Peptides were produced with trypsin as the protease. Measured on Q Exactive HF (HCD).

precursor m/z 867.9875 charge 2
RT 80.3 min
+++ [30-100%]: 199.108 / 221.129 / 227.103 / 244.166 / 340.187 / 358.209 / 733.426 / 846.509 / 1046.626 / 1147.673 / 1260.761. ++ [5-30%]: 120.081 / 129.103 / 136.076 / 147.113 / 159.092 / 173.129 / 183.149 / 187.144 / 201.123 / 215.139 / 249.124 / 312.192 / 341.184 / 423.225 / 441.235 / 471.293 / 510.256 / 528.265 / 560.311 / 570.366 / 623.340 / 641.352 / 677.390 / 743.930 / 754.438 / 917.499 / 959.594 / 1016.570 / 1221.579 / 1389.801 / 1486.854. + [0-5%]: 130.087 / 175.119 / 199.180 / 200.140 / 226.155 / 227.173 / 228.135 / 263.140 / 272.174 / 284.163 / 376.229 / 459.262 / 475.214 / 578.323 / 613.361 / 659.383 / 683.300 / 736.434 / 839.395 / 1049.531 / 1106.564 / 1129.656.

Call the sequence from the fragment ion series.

Precursor record: m/z 867.9875 | charge 2+ | neutral mass 1733.960 Da.

y ions read from the C-terminal end; the starting point is water plus a proton (19.018):
y1 147.113: +128.095 = K
y2 244.166: +97.053 = P
y3 358.209: +114.043 = N
y4 471.293: +113.084 = L/I
y5 570.366: +99.073 = V
y6 733.426: +163.060 = Y
y7 846.509: +113.083 = L/I
y8 959.594: +113.085 = L/I
y9 1046.626: +87.032 = S
y10 1147.673: +101.047 = T
y11 1260.761: +113.088 = L/I
y12 1389.801: +129.040 = E
y13 1486.854: +97.053 = P
Step from the final y ion to the whole peptide (MH+): 248.11 = a gap (could be F + T, in either order)

b ladder, read from the N-terminal end, beginning with a proton (1.007):
b2 249.124: +248.117 = a gap (could be F + T, in either order)
b4 475.214: +226.090 = a gap (could be E + P, in either order)

So far the sequence reads [248.117 Da]PELTSLLYVLNPK, with masses in place of the unread parts. Leu and Ile weigh the same, so both are written L.

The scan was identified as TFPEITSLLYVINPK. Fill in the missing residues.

- TF: calculated 248.116, observed 248.117
Calculated mass 1733.960 Da; observed 1733.960 Da.

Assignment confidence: confident, 99%
Interpreted peaks: internal-PE at 227.103, y(10) at 1147.673, a(2) at 221.129, internal-PEI at 340.187, y(6) at 733.426, y(11) at 1260.761, y(7) at 846.509, y(2) at 244.166, y(3) at 358.209, internal-PE-CO at 199.108, y(9) at 1046.626, immonium F at 120.081, y(4) at 471.293, y(8) at 959.594, y(13) at 1486.854, internal-IT at 215.139, y(5) at 570.366, internal-PEIT at 441.235, y(3)-NH3 at 341.184, y(1)-H2O at 129.103, y(12) at 1389.801, internal-IT-CO at 187.144, b(2) at 249.124, immonium Y at 136.076, y(13)++ at 743.930, internal-PEITSL at 641.352, y(1) at 147.113, internal-SL-CO at 173.129, internal-PEITS at 528.265, internal-SL at 201.123, internal-IN-CO at 200.140, y(10)-H2O at 1129.656, internal-IN at 228.135, y(2)-H2O at 226.155, b(4) at 475.214, internal-YV at 263.140, y(1)-NH3 at 130.087